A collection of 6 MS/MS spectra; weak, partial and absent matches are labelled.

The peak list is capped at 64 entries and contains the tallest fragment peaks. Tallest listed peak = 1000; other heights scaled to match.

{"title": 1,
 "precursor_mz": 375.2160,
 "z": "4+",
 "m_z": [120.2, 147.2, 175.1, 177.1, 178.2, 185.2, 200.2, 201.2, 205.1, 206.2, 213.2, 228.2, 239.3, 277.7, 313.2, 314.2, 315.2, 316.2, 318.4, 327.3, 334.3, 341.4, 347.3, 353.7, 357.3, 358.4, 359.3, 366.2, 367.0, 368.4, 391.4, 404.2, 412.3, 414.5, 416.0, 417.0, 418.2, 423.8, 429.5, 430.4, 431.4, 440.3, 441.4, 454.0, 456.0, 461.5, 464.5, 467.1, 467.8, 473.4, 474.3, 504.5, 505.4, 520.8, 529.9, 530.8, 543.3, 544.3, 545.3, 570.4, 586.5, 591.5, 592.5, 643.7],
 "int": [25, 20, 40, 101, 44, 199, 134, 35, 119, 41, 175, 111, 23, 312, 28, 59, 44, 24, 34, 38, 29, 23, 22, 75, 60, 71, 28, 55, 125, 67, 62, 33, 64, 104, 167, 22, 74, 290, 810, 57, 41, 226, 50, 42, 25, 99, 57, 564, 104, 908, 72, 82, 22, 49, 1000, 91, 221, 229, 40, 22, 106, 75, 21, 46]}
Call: VLNILDDKFGHVK, 0.99
Matched peaks: y1+ at 147.2; y7++ at 416.0; y7+++ at 277.7; y8++ at 473.4; y10++ at 586.5; y11+++ at 429.5; y12+++ at 467.1; b2+ at 213.2; b3+ at 327.3; y2-H2O+ at 228.2; a2+ at 185.2; y4+ or b4+ at 440.3; y9++ or b9++ at 529.9; imm F at 120.2

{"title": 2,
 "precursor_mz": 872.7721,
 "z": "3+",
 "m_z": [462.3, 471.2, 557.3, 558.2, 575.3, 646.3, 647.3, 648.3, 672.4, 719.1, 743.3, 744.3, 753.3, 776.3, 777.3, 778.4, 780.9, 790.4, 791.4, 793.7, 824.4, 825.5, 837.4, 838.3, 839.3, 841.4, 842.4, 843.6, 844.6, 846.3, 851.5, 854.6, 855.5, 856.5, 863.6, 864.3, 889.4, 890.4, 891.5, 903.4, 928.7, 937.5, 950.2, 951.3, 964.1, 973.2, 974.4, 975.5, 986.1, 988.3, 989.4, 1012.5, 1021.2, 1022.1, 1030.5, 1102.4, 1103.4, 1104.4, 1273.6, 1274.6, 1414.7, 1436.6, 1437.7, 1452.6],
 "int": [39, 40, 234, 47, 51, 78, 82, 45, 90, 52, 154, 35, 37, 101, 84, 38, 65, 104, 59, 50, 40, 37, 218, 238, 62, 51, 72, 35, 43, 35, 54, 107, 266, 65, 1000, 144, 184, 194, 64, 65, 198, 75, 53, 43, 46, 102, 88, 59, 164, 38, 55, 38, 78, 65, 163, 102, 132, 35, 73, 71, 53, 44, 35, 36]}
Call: AINLYAPTSVENVDVTSVADPPSEK, 0.90
Matched peaks: y5+ at 557.3; y7+ at 743.3; y8+ at 842.4; y19++ at 986.1; y21++ at 1103.4; b5+ at 575.3; b6+ at 646.3; b12+ at 1273.6; b19++ at 973.2; y8-H2O+ at 824.4; a9+ at 903.4; y6+ or y13++ at 672.4; b18-H2O++ or y18-H2O++ at 928.7; b10+ or y10+ at 1030.5; b12+ 13C at 1274.6

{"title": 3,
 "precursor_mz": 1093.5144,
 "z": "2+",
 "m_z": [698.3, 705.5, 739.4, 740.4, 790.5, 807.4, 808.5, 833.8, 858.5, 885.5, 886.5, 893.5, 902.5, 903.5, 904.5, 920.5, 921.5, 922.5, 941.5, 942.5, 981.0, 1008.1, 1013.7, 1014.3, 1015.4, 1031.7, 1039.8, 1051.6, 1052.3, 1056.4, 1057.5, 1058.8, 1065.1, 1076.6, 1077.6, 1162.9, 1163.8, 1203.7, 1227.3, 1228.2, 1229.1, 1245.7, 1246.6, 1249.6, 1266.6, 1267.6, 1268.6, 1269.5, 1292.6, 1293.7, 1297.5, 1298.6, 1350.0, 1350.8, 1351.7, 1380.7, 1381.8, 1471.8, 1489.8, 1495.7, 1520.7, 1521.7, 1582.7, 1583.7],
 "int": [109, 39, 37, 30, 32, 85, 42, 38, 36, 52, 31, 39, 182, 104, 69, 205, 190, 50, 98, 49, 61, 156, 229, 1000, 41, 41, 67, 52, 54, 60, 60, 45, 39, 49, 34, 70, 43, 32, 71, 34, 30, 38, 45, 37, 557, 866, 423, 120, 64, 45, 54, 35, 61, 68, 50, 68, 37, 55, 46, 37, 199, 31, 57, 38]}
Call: LLYSQSDIPIDGWSFEC[+57.0215]R, 0.90
Matched peaks: y5+ at 698.3; y7+ at 941.5; y8+ at 1056.4; y10+ at 1266.6; b7+ at 807.4; b8+ at 920.5; b11+ at 1245.7; y10-NH3+ at 1249.6; b7-NH3+ at 790.5; b8-H2O+ at 902.5; b7+ 13C at 808.5; y7+ 13C at 942.5

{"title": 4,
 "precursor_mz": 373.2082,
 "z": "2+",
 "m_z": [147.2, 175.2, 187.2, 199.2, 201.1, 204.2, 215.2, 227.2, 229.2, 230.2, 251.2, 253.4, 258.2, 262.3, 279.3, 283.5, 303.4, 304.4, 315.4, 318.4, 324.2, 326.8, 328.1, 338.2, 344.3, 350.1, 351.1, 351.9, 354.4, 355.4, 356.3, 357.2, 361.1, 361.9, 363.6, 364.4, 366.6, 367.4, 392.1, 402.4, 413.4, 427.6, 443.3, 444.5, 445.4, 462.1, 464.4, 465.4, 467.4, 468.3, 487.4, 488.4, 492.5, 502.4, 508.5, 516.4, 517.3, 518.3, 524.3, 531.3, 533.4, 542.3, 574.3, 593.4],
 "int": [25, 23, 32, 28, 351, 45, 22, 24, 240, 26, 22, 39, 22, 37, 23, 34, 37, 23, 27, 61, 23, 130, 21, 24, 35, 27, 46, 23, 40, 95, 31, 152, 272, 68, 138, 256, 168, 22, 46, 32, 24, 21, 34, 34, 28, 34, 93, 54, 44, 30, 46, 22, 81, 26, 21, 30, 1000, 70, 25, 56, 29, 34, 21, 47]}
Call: DIDVVGK, 0.95
Matched peaks: y1+ at 147.2; y2+ at 204.2; y3+ at 303.4; y5+ at 517.3; b2+ at 229.2; b3+ at 344.3; b4+ at 443.3; b5+ at 542.3; b5-H2O+ at 524.3; a2+ at 201.1; prec-H2O++ at 364.4; y5+ 13C at 518.3

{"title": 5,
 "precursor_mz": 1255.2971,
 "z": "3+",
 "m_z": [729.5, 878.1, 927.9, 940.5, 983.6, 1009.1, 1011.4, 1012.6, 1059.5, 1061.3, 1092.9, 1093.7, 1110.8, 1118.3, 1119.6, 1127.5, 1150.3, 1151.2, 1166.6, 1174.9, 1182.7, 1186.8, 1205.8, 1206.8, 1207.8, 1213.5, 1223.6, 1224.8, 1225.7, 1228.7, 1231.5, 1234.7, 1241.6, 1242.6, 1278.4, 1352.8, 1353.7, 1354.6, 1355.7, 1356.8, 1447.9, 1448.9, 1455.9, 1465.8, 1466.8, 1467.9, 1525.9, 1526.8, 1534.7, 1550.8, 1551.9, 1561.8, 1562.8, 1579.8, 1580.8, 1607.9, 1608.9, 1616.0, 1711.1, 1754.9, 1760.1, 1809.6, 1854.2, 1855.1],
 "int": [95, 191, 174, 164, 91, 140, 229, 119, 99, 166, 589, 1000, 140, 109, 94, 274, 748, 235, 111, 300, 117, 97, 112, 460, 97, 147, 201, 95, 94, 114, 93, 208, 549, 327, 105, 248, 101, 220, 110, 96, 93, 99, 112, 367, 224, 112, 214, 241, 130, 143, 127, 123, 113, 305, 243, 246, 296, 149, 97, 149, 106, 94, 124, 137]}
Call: ELPDEDKIELAVINPAYVM[+15.9949]GPVINGSM[+15.9949]STSSEVVK, 0.90
Matched peaks: y9+ at 983.6; y11+ at 1127.5; y12+ at 1241.6; y13+ at 1354.6; y15+ at 1550.8; y16+ at 1607.9; y17+ at 1754.9; y17++ at 878.1; y19++ at 1009.1; y21++ at 1092.9; y22++ at 1150.3; y23++ at 1206.8; y33+++ at 1174.9; b8+ at 940.5; b10+ at 1182.7; b12+ at 1352.8; b13+ at 1465.8; b14+ at 1579.8; b22++ at 1205.8; b33++ at 1760.1; b34++ at 1809.6; y12-H2O+ at 1223.6; b13-H2O+ at 1447.9; b14-H2O+ at 1561.8; b27-H2O++ at 1455.9; y12-H2O+ 13C at 1224.8; y12+ 13C at 1242.6; b12+ 13C at 1353.7; y13+ 13C at 1355.7; b13+ 13C at 1466.8; y15+ 13C at 1551.9; b14+ 13C at 1580.8; y16+ 13C at 1608.9

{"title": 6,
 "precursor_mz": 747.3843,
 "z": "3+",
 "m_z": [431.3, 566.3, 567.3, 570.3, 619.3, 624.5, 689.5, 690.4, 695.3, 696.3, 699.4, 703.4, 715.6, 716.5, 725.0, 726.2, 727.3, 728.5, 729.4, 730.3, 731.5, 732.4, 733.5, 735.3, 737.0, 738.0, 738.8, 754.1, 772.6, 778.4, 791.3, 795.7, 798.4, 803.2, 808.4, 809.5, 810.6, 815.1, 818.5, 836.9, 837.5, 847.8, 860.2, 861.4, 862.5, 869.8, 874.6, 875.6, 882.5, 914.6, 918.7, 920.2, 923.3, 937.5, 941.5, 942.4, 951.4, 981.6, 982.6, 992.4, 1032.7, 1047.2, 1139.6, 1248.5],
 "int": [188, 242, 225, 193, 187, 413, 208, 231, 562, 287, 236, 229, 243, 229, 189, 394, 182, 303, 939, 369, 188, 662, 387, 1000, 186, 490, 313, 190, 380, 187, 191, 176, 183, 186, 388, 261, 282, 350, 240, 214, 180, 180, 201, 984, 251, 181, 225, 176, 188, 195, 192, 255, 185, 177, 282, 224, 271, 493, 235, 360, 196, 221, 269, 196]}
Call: NFQEILENIFMPLFEVTR, 0.60
Matched peaks: y7+ at 861.4; y7++ at 431.3; y8+ at 992.4; y9+ at 1139.6; y9++ at 570.3; b7+ at 874.6; b10+ at 1248.5; b10++ at 624.5; b11++ at 690.4; y7+ 13C at 862.5

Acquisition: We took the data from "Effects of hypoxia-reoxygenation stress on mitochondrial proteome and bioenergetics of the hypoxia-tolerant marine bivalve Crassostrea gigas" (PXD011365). Sample origin: Magallana gigas. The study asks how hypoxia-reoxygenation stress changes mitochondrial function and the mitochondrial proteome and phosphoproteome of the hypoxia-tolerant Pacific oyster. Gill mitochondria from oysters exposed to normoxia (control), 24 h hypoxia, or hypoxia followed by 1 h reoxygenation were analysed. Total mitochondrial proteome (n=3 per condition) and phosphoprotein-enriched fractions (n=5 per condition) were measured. The protein sample was treated with trypsin for digestion. Fragment m/z values are accurate only to about 0.5.